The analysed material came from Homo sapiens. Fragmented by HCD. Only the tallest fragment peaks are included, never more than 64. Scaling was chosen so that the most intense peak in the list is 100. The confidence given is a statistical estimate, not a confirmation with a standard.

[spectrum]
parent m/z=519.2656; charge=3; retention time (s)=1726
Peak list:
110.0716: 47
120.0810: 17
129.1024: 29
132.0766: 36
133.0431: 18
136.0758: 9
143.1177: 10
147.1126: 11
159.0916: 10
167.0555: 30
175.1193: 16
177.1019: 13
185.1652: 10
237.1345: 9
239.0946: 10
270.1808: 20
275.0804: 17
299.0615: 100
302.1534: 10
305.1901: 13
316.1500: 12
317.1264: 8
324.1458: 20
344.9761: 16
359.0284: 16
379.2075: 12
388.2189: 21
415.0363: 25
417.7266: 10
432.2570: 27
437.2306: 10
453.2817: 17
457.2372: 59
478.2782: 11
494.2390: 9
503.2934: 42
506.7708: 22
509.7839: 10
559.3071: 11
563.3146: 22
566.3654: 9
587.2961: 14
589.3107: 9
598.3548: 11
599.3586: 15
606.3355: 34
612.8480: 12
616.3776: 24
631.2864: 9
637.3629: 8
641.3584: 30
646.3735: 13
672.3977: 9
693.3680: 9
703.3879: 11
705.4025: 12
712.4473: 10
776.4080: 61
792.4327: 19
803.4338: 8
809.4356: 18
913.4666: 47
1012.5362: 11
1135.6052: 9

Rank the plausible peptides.
* NC(cam)GVLVHC(cam)LAGISR (firm, 99%)

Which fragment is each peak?
110.0716 imm H, 133.0431 imm C(cam), 175.1193 y1, 270.1808 internal-GVL, 275.0804 b2, 317.1264 internal-C(cam)GV, 432.2570 y4, 457.2372 y8^2+, 503.2934 y5, 506.7708 y9^2+, 563.3146 y10^2+, 612.8480 y11^2+, 616.3776 y6, 641.3584 y12^2+, 776.4080 y7, 913.4666 y8, 1012.5362 y9

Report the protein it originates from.
Dual specificity protein phosphatase 6 (DUSP6, Q16828), residues 286 to 299.

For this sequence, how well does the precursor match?
Error in ppm: -0.6 (calculated m/z 519.2659).